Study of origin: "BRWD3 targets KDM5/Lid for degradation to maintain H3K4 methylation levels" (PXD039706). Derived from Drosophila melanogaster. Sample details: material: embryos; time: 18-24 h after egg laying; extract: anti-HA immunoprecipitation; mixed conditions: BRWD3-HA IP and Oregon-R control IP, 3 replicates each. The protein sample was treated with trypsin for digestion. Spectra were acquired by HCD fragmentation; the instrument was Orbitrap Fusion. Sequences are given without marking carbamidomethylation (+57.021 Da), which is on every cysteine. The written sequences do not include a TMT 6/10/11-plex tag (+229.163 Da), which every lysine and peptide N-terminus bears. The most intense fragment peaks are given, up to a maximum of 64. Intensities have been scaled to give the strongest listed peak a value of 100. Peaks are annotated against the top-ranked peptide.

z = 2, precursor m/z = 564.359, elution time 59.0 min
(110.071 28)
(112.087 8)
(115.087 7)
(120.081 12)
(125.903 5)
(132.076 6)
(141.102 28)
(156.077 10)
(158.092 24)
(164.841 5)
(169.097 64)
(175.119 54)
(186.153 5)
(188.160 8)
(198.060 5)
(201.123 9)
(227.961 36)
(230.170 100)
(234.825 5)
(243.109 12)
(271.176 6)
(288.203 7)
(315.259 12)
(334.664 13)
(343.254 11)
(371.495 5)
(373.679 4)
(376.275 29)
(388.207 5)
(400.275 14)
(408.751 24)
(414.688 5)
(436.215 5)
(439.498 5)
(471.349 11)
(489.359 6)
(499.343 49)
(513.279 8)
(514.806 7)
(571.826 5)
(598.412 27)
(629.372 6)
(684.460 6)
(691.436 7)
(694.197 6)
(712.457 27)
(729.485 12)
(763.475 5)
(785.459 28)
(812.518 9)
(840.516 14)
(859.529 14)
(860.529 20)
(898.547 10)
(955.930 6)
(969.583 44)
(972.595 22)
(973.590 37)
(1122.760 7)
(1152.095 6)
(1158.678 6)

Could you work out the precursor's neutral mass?
The neutral mass is 1126.703 Da, from (m/z − 1.00728) × 2.

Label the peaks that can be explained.
m/z 175.12: y1 +R
m/z 288.20: y2 +L
m/z 629.37: y5 +VNQ
m/z 785.46: y7 +GV
m/z 343.25: b1 +L
m/z 400.28: b2 +G
m/z 499.34: b3 +V
m/z 598.41: b4 +V
m/z 712.46: b5 +N
m/z 840.52: b6 +Q
m/z 158.09: y1-NH3
m/z 271.18: y2-NH3
m/z 513.28: y4-NH3
m/z 315.26: a1
m/z 471.35: a3
m/z 684.46: a5
m/z 812.52: a6
m/z 112.09: R-NH3 immonium
m/z 230.17: cleaved tag

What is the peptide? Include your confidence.
LGVVNQLR (prob. 99%)

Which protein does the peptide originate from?
Relative of woc, isoform C (row, A0A0B4KER0), residues 883 to 890.

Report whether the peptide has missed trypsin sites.
Count: 0.